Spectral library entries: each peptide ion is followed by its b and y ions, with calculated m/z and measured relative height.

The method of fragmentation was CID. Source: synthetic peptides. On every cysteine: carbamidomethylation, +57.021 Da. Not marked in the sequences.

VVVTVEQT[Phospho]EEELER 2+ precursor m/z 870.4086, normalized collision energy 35
(298.213,50) b3 | (304.162,210) y2 |
(399.260,120) b4 | (417.246,340) y3 |
(493.197,90) y7++ | (498.329,140) b5 |
(546.288,360) y4 | (557.227,30) y8++ |
(621.748,70) y9++ | (627.371,100) b6 |
(671.282,90) y10++ | (675.331,400) y5 |
(721.806,310) y11++ | (755.430,180) b7 |
(771.340,579) y12++ | (804.373,240) y6 |
(820.874,999) y13++ | (985.387,220) y7 |
(1065.486,80) b9 | (1113.446,90) y8 |
(1194.529,160) b10 | (1242.489,210) y9 |
(1323.572,210) b11 | (1341.557,250) y10 |
(1436.656,80) b12 | (1442.605,270) y11 |
(1541.673,30) y12 | (1565.698,120) b13

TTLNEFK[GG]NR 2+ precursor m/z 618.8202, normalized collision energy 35
(175.119,30) y1 | (203.103,50) b2 |
(289.162,270) y2 | (316.187,30) b3 |
(339.688,20) y4++ | (430.230,90) b4 |
(461.230,90) y6++ | (474.743,10) b7++ |
(517.773,999) y7++ | (531.300,440) y3 |
(559.272,210) b5 | (568.296,180) y8++ |
(678.368,649) y4 | (706.341,50) b6 |
(807.411,370) y5 | (921.454,559) y6 |
(948.479,200) b7 | (1034.538,200) y7 |
(1062.521,70) b8

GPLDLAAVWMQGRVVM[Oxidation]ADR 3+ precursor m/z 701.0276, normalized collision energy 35
(268.166,40) b3 | (353.681,10) y6++ |
(383.193,100) b4 | (431.732,10) y7++ |
(460.243,50) y8++ | (496.277,140) b5 |
(508.218,20) y4 | (524.272,80) y9++ |
(567.314,110) b6 | (589.792,140) y10++ |
(607.287,30) y5 | (638.351,90) b7 |
(682.832,669) y11++ | (732.366,420) y12++ |
(737.419,110) b8 | (747.898,20) b14++ |
(767.885,849) y13++ | (797.432,10) b15++ |
(803.403,999) y14++ | (859.945,450) y15++ |
(862.456,20) y7 | (906.468,10) b17++ |
(917.459,829) y16++ | (919.478,20) y8 |
(923.499,40) b9 | (963.982,40) b18++ |
(974.001,340) y17++ | (1054.539,20) b10 |
(1182.598,20) b11

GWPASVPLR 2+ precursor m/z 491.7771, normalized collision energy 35
(244.108,90) b2 | (370.227,999) y7++ |
(385.256,40) y3 | (412.198,20) b4 |
(484.324,10) y4 | (571.356,20) y5 |
(598.298,20) b6 | (642.393,20) y6 |
(739.446,180) y7

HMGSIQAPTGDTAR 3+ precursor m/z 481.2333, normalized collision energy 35
(175.119,30) y1 | (231.619,10) y4++ |
(263.626,30) b5++ | (269.107,20) b2 |
(327.655,490) b6++ | (347.204,20) y3 |
(359.180,999) y7++ | (363.174,909) b7++ |
(394.698,340) y8++ | (411.700,80) b8++ |
(413.160,40) b4 | (458.728,330) y9++ |
(462.231,170) y4 | (490.735,20) b10++ |
(519.252,100) y5 | (526.244,140) b5 |
(548.248,10) b11++ | (620.300,110) y6 |
(634.290,20) b13++ | (652.817,10) y13++ |
(654.303,340) b6 | (717.353,509) y7 |
(725.340,649) b7 | (788.390,110) y8

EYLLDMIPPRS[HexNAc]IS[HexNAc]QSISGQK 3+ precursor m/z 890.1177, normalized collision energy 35
(275.171,10) y2 | (293.113,20) b2 |
(406.197,30) b3 | (419.225,30) y4 |
(519.281,20) b4 | (619.341,30) y6 |
(634.308,30) b5 | (720.857,20) y10++ |
(747.400,100) y7 | (765.349,180) b6 |
(798.907,20) y11++ | (847.434,50) y12++ |
(878.433,609) b7 | (952.502,260) y14++ |
(975.486,30) b8 | (1018.022,210) y15++ |
(1037.511,30) y8 | (1075.536,380) y16++ |
(1132.078,999) y17++ | (1169.080,30) b17++ |
(1188.620,100) y18++

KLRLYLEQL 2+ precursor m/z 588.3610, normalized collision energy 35
(242.186,183) b2 | (260.160,110) y2 |
(337.721,12) b5++ | (389.203,49) y3 |
(394.263,61) b6++ | (398.287,97) b3 |
(458.784,146) b7++ | (467.771,146) y7++ |
(502.287,49) y4 | (511.371,61) b4 |
(522.814,999) b8++ | (524.313,12) y8++ |
(665.350,37) y5 | (674.435,158) b5 |
(778.435,61) y6 | (787.519,317) b6 |
(916.561,536) b7 | (934.536,61) y7 |
(1044.620,24) b8 | (1047.620,97) y8

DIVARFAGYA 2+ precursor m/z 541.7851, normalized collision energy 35
(229.118,100) b2 | (253.118,40) y2 |
(310.140,90) y3 | (328.187,60) b3 |
(381.177,20) y4 | (399.224,40) b4 |
(427.730,250) y8++ | (484.272,100) y9++ |
(497.261,999) b9++ | (528.245,30) y5 |
(555.325,50) b5 | (684.346,70) y6 |
(702.393,40) b6 | (755.383,180) y7 |
(773.430,260) b7 | (830.452,110) b8 |
(854.452,260) y8 | (993.515,20) b9

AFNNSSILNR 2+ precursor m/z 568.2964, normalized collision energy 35
(175.119,43) y1 | (219.113,101) b2 |
(289.162,275) y2 | (333.156,58) b3 |
(402.246,999) y3 | (447.199,116) b4 |
(459.244,362) y8++ | (515.330,246) y4 |
(532.778,116) y9++ | (534.231,159) b5 |
(602.362,348) y5 | (621.263,43) b6 |
(689.394,319) y6 | (734.347,174) b7 |
(803.437,246) y7 | (847.431,87) b8 |
(917.480,463) y8 | (961.474,58) b9

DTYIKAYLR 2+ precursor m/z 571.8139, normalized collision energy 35
(175.119,40) y1 | (217.082,30) b2 |
(288.203,40) y2 | (325.703,70) y5++ |
(380.145,200) b3 | (382.245,60) y6++ |
(451.266,200) y3 | (463.777,430) y7++ |
(493.229,90) b4 | (514.300,829) y8++ |
(522.303,769) y4 | (650.398,999) y5 |
(692.361,50) b6 | (763.482,400) y6 |
(855.425,20) b7 | (926.546,80) y7 |
(968.509,30) b8